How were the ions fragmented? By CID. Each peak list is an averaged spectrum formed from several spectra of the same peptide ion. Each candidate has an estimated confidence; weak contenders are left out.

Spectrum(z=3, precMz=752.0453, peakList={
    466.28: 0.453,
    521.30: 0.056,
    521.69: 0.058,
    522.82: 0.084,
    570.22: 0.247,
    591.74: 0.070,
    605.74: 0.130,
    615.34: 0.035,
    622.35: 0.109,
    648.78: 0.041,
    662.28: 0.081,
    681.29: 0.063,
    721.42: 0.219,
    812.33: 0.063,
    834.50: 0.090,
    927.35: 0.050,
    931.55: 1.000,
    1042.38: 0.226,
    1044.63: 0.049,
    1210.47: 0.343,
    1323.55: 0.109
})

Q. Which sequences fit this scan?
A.
#1 LHEDWMDDPAIPIVTGFLGK: firm, 99%

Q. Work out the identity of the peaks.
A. 521.30 [y5], 622.35 [y6], 721.42 [y7], 834.50 [y8], 931.55 [y9], 466.28 [y9^2+], 1044.63 [y10], 522.82 [y10^2+], 681.29 [b5], 812.33 [b6], 927.35 [b7], 1042.38 [b8], 521.69 [b8^2+], 570.22 [b9^2+], 1210.47 [b10], 605.74 [b10^2+], 1323.55 [b11], 662.28 [b11^2+], 615.34 [PIVTGF internal]

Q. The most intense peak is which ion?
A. That peak, m/z 931.55, is y9: the last 9 residues (PIVTGFLGK), charge 1+.

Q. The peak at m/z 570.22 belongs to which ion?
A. The identity of the m/z 570.22 peak is b9^2+: the first 9 residues (LHEDWMDDP), charge 2+.